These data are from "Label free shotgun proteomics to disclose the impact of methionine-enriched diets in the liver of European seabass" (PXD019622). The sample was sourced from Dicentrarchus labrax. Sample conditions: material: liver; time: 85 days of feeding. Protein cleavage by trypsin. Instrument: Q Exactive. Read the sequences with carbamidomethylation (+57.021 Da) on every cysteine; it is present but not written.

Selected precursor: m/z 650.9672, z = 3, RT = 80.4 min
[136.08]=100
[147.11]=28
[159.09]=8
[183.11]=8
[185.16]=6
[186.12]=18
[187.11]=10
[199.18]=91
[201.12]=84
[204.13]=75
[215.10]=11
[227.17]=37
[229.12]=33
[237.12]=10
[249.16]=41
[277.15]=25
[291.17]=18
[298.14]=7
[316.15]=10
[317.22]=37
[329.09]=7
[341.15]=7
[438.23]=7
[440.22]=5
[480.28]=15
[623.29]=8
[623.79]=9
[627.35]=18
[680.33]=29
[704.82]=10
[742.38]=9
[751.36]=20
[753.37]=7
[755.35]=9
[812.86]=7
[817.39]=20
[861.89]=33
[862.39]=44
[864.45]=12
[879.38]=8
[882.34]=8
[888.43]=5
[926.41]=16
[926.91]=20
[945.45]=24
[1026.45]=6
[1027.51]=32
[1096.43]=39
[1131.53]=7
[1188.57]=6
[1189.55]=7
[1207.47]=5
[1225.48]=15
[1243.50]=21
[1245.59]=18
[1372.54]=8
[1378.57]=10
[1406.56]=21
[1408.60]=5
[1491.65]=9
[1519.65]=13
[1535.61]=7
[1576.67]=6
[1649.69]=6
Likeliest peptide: VEGCYTRDEVDFYLGK, 99%
Modifications: only the fixed ones
Chemical formula: C86H127N21O29S
Intensity explained: 44%
Bond coverage: 9 of 15
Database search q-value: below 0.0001
Source protein: Large ribosomal subunit protein eL33 (A0A8C4F476)
Organism: Dicentrarchus labrax
Order not shown by the fragments: G3-C4, Y5-V10
Assignments:
136.08  Y immonium
147.11  y1+
186.12  y2-H2O+
187.11  y2-NH3+
201.12  a2+
204.13  y2+
229.12  b2+
317.22  y3+
480.28  y4+
627.35  y5+
742.38  y6+
753.37  y12++
861.89  y14++
862.39  y14++ isotope
926.41  y15++
926.91  y15++ isotope
Likely also present: IIVDTYGGWGAHGGGAFSGK [z=3] - b2+ 227.17, y3+ 291.17, y4+ 438.23, y8+ 680.33, y9+ 817.39, y10+ 888.43, y11+ 945.45, y12+ 1131.53